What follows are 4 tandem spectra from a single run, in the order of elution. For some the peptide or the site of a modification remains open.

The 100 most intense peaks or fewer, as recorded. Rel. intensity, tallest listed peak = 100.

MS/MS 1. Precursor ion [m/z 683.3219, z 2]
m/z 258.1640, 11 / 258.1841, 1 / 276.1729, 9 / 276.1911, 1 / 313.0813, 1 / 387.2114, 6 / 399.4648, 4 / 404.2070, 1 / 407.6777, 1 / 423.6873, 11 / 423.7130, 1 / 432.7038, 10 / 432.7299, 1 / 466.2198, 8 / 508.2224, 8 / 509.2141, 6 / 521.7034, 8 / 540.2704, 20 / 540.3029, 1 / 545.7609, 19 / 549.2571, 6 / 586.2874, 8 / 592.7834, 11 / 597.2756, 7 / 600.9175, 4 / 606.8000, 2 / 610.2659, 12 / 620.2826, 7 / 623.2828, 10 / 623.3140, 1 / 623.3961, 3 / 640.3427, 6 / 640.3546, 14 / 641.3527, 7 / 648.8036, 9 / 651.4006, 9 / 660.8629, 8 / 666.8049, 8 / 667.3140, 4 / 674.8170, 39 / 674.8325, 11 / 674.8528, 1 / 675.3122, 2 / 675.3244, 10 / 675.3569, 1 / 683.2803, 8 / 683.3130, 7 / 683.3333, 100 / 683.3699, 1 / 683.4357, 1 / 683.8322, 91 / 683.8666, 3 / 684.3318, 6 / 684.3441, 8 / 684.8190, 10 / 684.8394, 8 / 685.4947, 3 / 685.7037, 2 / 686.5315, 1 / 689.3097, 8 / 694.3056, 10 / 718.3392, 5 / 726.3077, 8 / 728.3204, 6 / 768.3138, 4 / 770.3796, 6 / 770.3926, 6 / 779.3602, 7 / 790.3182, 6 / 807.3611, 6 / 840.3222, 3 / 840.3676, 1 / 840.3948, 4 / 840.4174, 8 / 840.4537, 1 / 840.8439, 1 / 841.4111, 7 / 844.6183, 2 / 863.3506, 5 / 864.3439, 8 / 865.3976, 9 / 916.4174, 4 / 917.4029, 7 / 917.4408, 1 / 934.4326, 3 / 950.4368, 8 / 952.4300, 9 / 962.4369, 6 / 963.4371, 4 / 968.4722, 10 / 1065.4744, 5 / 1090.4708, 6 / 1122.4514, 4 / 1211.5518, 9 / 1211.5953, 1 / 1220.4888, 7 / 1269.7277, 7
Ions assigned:
* 404.2070 = y3
* 640.3427 = y5
* 840.4174 = y7
* 968.4722 = y8
* 1211.5518 = y10
* 726.3077 = b7
* 863.3506 = b8
* 962.4369 = b9
* 1090.4708 = b10
* 610.2659 = b11 2+
* 623.3140 = y5-NH3
* 597.2756 = y10-H2O 2+
* 508.2224 = b5-H2O
* 934.4326 = a9
* 674.8170 = prec-NH3 2+
* 683.3130 = prec 2+
* 963.4371 = b9 M+1
Putative peptide: PGDQQAEHVQEK, 99%
Formula: C56H88N18O22 | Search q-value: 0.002 | Precursor neutral mass: 1364.629 Da | Specificity: one end was not made by the enzyme | Order taken from the database: P1-G2, D3-Q4, A6-E7

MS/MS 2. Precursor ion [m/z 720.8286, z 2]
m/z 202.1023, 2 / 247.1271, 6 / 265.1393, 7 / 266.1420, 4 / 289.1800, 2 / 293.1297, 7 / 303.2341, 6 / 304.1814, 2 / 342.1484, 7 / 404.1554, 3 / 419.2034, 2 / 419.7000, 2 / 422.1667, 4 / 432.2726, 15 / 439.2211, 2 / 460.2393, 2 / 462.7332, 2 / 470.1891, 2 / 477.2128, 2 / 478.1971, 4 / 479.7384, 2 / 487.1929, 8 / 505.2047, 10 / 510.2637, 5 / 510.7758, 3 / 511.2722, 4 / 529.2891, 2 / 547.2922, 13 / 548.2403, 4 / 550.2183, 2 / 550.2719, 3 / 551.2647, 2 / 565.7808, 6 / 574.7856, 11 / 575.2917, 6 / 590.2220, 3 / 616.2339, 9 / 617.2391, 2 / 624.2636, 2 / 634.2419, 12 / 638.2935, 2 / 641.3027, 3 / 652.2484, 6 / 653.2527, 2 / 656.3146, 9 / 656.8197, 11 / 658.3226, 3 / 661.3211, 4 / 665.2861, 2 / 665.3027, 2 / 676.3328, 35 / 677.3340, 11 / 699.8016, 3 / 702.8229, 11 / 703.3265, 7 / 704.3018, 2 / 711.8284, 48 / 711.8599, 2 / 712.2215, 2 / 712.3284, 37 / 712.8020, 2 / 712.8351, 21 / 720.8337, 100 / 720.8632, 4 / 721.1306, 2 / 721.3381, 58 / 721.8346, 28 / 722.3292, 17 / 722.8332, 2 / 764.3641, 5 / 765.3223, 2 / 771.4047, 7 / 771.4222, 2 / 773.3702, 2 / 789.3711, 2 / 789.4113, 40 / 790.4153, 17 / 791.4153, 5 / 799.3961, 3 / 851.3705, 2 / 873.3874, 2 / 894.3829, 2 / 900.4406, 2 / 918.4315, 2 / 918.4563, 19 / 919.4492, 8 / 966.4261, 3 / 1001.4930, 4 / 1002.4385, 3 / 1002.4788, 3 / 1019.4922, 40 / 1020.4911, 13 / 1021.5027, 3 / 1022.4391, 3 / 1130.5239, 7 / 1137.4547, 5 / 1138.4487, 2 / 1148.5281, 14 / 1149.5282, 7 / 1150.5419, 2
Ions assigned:
* 547.2922 = y4
* 676.3328 = y5
* 789.4113 = y6
* 918.4563 = y7
* 1019.4922 = y8
* 510.2637 = y8 2+
* 1148.5281 = y9
* 574.7856 = y9 2+
* 656.3146 = y10 2+
* 652.2484 = b5
* 765.3223 = b6
* 894.3829 = b7
* 658.3226 = y5-H2O
* 771.4047 = y6-H2O
* 900.4406 = y7-H2O
* 1001.4930 = y8-H2O
* 1002.4788 = y8-NH3
* 1130.5239 = y9-H2O
* 565.7808 = y9-H2O 2+
* 505.2047 = b4-H2O
* 634.2419 = b5-H2O
* 711.8284 = prec-H2O 2+
* 720.8337 = prec 2+
* 575.2917 = y9 2+ M+1
* 653.2527 = b5 M+1
* 656.8197 = y10 2+ M+1
* 677.3340 = y5 M+1
* 712.3284 = prec-H2O 2+ M+1
* 712.8351 = prec-H2O 2+ M+2
* 721.3381 = prec 2+ M+1
* 721.8346 = prec 2+ M+2
* 790.4153 = y6 M+1
* 791.4153 = y6 M+2
* 1020.4911 = y8 M+1
* 1021.5027 = y8 M+2
* 1149.5282 = y9 M+1
Putative peptide: EYETELEDERK, 99%
Formula: C60H93N15O26 | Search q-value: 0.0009 | Precursor neutral mass: 1439.643 Da | Specificity: one end was not made by the enzyme | Order taken from the database: D8-K11

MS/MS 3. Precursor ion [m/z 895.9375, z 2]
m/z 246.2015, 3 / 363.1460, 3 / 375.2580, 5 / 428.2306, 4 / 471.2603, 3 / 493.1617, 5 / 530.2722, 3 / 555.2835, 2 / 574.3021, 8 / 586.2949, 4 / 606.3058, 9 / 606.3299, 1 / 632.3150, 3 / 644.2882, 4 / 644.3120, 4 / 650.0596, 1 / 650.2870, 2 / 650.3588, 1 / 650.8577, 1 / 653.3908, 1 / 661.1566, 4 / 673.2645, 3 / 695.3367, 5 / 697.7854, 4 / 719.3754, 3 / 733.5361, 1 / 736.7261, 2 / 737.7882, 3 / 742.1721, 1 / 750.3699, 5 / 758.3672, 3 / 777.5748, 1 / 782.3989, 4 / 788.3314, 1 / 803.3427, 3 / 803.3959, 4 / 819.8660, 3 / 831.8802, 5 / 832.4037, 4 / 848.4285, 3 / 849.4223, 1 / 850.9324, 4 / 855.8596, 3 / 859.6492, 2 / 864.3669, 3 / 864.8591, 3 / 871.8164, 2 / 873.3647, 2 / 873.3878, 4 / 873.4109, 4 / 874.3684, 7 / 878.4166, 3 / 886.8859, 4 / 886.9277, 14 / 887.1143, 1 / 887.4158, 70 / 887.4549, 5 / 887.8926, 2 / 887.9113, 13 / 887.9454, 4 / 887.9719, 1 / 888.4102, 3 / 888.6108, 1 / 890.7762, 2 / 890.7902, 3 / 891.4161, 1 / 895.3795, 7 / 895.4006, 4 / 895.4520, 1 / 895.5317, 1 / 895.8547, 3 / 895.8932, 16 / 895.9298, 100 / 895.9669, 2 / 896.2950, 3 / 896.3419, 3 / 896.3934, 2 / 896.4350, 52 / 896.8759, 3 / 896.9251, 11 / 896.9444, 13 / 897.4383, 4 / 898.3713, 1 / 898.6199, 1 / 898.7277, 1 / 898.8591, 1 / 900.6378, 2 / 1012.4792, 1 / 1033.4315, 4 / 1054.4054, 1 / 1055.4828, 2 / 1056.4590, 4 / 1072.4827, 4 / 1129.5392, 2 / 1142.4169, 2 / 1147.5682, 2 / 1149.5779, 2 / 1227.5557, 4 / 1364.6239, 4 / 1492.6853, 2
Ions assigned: -
Putative peptide: none found
Precursor neutral mass: 1789.860 Da

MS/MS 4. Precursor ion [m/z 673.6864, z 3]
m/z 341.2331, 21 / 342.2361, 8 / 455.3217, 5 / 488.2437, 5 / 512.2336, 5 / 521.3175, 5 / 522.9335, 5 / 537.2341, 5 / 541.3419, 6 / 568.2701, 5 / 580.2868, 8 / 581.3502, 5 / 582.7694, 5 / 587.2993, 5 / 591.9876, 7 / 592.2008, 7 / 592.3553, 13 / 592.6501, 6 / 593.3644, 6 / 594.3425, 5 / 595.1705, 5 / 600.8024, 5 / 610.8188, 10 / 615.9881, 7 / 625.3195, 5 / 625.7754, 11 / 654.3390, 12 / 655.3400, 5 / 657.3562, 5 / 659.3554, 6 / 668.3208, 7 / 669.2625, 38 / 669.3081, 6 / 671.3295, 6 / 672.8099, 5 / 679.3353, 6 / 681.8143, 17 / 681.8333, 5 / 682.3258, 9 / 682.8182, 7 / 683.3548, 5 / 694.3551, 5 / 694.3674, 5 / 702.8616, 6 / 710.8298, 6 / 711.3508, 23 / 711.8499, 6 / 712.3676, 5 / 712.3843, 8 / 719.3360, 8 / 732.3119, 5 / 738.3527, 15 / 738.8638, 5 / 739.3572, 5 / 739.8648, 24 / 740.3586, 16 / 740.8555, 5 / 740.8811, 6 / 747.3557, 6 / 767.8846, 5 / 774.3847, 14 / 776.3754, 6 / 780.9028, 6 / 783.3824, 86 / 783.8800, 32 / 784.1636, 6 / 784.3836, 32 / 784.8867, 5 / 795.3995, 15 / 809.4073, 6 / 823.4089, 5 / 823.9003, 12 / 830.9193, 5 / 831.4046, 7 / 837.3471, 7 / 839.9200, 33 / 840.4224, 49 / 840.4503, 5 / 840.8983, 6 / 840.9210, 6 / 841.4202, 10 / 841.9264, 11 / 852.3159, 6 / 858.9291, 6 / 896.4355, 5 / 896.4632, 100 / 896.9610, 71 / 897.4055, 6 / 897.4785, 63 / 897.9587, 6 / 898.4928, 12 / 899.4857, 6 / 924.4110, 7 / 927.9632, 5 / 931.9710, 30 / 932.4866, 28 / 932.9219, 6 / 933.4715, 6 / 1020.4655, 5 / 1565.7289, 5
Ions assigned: -
Putative peptide: no confident match
Precursor neutral mass: 2018.037 Da

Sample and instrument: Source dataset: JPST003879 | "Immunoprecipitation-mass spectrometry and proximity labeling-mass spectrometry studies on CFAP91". Derived from Mus musculus. Recorded for this sample: method: nanoLC-MS/MS, timsTOF Pro. Proteolytic enzyme: trypsin.